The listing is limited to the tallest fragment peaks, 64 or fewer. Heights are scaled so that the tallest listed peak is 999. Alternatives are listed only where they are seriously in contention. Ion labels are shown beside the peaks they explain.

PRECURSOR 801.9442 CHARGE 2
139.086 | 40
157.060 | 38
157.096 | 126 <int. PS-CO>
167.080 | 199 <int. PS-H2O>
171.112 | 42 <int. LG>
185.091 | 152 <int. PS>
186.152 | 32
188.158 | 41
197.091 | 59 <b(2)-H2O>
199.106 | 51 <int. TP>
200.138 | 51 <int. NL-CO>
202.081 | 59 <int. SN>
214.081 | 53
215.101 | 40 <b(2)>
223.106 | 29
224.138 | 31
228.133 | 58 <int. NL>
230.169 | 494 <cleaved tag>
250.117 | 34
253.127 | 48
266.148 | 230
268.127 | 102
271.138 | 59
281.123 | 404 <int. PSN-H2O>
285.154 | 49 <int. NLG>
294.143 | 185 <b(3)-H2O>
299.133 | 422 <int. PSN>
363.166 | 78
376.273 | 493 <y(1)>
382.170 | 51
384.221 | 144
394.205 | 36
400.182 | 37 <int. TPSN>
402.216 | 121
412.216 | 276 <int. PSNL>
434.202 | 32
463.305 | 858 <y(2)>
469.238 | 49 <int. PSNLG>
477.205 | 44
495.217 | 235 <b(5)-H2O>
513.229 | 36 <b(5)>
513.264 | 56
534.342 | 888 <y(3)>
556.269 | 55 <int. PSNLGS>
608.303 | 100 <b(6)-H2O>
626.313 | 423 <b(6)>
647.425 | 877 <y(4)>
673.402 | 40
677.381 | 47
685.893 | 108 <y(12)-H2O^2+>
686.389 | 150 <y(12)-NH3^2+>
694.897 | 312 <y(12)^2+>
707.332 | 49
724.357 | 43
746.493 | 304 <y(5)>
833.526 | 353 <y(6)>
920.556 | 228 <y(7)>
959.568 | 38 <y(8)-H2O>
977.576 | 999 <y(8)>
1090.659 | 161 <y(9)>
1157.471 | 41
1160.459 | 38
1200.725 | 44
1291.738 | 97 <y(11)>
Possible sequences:
1. (ac)-ATPSNLGSSVLASK(tmt) (prob. 99%)
Error: -5.5 ppm
Cleavages seen: 11 of 13
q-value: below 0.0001
Organism: Rattus norvegicus
Observed mass: 1601.874 Da

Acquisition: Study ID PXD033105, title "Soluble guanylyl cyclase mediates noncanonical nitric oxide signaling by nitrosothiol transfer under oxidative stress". The study's record names Mus musculus and Rattus norvegicus. Digestion protease: trypsin. The mass spectrometer was Q Exactive HF.